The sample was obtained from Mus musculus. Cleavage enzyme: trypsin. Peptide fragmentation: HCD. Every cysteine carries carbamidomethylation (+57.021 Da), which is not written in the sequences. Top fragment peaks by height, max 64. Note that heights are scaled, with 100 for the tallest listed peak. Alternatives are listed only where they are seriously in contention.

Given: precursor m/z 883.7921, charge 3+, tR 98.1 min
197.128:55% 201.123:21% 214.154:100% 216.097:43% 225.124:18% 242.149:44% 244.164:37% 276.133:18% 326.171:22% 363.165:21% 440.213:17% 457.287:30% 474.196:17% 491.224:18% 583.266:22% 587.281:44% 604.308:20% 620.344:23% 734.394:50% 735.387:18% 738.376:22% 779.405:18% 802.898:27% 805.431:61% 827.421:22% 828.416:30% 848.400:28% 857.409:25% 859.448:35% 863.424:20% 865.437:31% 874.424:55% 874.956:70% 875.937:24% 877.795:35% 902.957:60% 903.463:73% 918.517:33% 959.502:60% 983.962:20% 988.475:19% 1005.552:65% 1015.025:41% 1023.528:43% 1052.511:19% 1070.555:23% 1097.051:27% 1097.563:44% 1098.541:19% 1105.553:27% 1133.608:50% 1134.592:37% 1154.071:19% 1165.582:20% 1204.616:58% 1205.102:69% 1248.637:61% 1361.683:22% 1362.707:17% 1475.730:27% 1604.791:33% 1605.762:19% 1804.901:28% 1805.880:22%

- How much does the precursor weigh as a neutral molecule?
  Evaluating 3 × (m/z − 1.00728) gives 2648.354 Da.

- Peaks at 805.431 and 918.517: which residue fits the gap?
  The separation is 113.086, consistent with leucine or isoleucine (L/I) at residue mass 113.084.

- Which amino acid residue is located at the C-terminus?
  The residue is lysine (K).

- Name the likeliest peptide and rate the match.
  QITNFQLSIENLDQSLANYGRPK (0.99)

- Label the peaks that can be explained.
  201.123 internal-LS | 214.154 a2 | 216.097 internal-TN | 225.124 b2-NH3 | 242.149 b2 | 244.164 y2 | 276.133 internal-FQ | 326.171 b3-NH3 | 363.165 internal-TNF | 440.213 b4-NH3 | 457.287 y4 | 491.224 internal-TNFQ | 587.281 b5-NH3 | 604.308 b5 | 620.344 y5 | 734.394 y6 | 738.376 y13^2+ | 802.898 y14^2+ | 805.431 y7 | 828.416 b7-NH3 | 859.448 y15^2+ | 877.795 precursor-H2O^3+ | 902.957 y16^2+ | 903.463 y16^2+ isotope | 918.517 y8 | 959.502 y17^2+ | 1005.552 y9 | 1015.025 y18-NH3^2+ | 1023.528 y18^2+ | 1097.051 y19^2+ | 1133.608 y10 | 1154.071 y20^2+ | 1204.616 y21^2+ | 1248.637 y11 | 1604.791 y14 | 1804.901 y16